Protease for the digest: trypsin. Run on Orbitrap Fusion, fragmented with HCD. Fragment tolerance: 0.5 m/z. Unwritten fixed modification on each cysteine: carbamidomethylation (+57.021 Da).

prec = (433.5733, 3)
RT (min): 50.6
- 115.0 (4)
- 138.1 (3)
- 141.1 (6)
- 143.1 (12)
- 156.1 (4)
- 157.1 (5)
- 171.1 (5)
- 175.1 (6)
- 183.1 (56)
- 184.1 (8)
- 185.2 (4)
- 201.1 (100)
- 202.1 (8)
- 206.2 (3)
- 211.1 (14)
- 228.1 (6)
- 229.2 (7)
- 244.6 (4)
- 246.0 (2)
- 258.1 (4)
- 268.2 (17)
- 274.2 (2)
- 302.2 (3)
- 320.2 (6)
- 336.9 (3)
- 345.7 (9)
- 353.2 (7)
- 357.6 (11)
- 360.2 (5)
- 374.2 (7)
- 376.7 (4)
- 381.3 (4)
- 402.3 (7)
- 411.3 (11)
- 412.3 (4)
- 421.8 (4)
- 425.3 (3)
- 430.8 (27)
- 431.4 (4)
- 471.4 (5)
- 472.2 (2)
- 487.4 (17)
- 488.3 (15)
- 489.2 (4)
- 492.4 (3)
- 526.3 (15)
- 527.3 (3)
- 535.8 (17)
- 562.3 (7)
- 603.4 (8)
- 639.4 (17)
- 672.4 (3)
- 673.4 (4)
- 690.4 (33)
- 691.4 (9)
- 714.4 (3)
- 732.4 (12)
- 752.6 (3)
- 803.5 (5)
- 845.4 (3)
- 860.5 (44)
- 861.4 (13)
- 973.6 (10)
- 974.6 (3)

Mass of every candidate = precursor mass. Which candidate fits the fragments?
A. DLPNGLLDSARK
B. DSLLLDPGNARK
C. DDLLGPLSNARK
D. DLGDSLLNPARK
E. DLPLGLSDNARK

Final answer: E, DLPLGLSDNARK.

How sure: 0.99
Peak assignments: 201.1 [a_2], 211.1 [b_2-H2O], 229.2 [b_2], 244.6 [y_4(2+)], 302.2 [y_5(2+)], 345.7 [y_6(2+)], 357.6 [y_10(3+)], 374.2 [y_3], 402.3 [y_7(2+)], 411.3 [a_4], 430.8 [y_8(2+)], 487.4 [y_9(2+)], 488.3 [y_4], 489.2 [y_4 isotope], 535.8 [y_10(2+)], 603.4 [y_5], 672.4 [y_6-H2O], 690.4 [y_6], 691.4 [y_6 isotope], 803.5 [y_7], 860.5 [y_8], 861.4 [y_8 isotope], 973.6 [y_9], 974.6 [y_9 isotope]